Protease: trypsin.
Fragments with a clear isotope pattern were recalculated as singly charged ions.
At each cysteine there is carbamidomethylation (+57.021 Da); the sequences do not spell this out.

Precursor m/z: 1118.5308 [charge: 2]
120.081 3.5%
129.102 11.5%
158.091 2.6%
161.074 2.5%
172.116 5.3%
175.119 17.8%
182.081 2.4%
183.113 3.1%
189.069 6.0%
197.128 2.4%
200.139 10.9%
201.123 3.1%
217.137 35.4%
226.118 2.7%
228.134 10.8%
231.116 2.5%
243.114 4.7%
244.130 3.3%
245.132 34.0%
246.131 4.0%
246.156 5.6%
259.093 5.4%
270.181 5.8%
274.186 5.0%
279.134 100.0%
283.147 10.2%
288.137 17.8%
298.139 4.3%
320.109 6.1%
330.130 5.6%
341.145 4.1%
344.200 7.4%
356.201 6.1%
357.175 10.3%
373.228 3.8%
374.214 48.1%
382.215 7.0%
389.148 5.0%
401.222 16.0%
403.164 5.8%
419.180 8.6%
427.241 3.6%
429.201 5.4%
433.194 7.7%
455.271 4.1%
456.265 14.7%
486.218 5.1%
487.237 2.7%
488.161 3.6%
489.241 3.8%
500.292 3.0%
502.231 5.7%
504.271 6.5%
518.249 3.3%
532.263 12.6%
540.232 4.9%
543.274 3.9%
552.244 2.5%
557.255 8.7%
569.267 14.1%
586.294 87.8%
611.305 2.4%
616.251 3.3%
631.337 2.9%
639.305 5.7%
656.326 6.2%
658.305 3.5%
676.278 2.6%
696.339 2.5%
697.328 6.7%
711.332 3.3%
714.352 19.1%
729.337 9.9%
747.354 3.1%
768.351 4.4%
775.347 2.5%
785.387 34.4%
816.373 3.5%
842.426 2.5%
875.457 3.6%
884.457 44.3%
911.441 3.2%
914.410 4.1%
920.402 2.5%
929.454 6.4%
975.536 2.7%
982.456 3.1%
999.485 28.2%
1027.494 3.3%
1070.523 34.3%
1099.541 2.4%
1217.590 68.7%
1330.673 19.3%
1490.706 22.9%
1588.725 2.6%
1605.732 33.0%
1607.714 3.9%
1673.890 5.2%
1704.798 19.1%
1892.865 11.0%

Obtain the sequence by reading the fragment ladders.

The precursor sits at m/z 1118.5308 with charge 2+, so the neutral mass is 2235.047 Da.

The y ladder begins at 19.018 (water plus a proton) and is read from the C-terminus:
y1 175.119: +156.101 = R
y2 246.156: +71.037 = A
y3 374.214: +128.058 = Q
y4 489.241: +115.027 = D
y5 586.294: +97.053 = P
y6 714.352: +128.058 = Q
y7 785.387: +71.035 = A
y8 884.457: +99.070 = V
y9 999.485: +115.028 = D
y10 1070.523: +71.038 = A
y11 1217.590: +147.067 = F
y12 1330.673: +113.083 = L/I
y13 1490.706: +160.033 = C(+57.02)
y14 1605.732: +115.026 = D
y15 1704.798: +99.066 = V
y17 1892.865: +188.067 = a gap (could be G + M, or S + T, in either order)
From the final y ion to the full peptide (MH+): 343.19 = an unresolved gap

We read the b series from the N-terminus, starting from a proton (1.007):
b2 245.132: +244.125 = a gap (could be F + P, or L/I + M, in either order)
b3 344.200: +99.068 = V
b4 401.222: +57.022 = G
b5 532.263: +131.041 = M

What the steps support is [gap 244.125]VGMVDCLFADVAQPDQAR; they leave the rest open. Leu and Ile weigh the same, so both are written L.

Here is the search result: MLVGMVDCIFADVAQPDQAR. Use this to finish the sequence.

244.125 Da is ML, whose residues add up to 244.125.
Total: 2235.049 Da calculated, 2235.047 Da from the precursor.

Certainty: 0.99
Interpreted peaks: imm F at 120.08, y1-NH3+ at 158.09, GM-CO internal at 161.07, y1+ at 175.12, GM internal at 189.07, a2+ at 217.14, QP internal at 226.12, MV internal at 231.12, b2+ at 245.13, y2+ at 246.16, LVG internal at 270.18, VGM internal at 288.14, QPD internal at 341.15, b3+ at 344.20, y3-H2O+ at 356.20, ADVA internal at 357.18, a4+ at 373.23, y3+ at 374.21, DCI internal at 389.15, b4+ at 401.22, GMVD internal at 403.16, y4+ at 489.24, a5+ at 504.27, b5+ at 532.26, y5-NH3+ at 569.27, y5+ at 586.29, y6-H2O+ at 696.34, y6-NH3+ at 697.33, y6+ at 714.35, y7+ at 785.39, y8+ at 884.46, y9-NH3+ at 982.46, y9+ at 999.49, y10+ at 1070.52, y11+ at 1217.59, y12+ at 1330.67, y13+ at 1490.71, y14+ at 1605.73, y15+ at 1704.80, y17+ at 1892.87